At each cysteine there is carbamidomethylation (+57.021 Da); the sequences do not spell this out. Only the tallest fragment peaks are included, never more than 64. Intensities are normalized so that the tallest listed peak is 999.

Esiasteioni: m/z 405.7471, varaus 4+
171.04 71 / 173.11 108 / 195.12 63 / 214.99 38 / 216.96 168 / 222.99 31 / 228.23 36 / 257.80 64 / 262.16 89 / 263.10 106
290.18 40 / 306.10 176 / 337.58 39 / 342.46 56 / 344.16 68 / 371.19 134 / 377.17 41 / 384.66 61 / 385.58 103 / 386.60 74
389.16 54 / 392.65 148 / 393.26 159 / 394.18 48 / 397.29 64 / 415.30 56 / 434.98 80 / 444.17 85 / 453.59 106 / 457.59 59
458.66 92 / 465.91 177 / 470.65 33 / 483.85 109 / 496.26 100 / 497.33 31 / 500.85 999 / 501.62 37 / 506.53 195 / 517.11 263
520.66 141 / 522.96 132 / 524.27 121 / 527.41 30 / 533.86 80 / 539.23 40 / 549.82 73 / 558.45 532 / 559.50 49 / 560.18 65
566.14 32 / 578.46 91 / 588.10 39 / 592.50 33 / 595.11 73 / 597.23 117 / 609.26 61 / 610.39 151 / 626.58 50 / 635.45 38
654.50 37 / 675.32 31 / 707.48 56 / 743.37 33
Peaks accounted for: 558.45 is b11^2, 517.11 is y14^3, 306.10 is y8^3 or b9^3, 458.66 is y8^2 or b9^2, 262.16 is y2, 377.17 is y3, 228.23 is b3
Possible sequences:
1) AGVHVKLPLLSKDSR [0.80]
2) other [0.20]

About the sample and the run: This one is from Rattus norvegicus. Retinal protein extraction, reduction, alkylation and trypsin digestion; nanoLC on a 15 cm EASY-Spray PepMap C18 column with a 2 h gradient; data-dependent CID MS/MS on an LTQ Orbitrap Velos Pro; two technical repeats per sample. Sample conditions: strain: Brown Norway; material: retina. Digested with trypsin. The mass spectrometer used for acquisition was LTQ Orbitrap Velos. Fragments were measured at unit resolution, so match them within 0.5 m/z.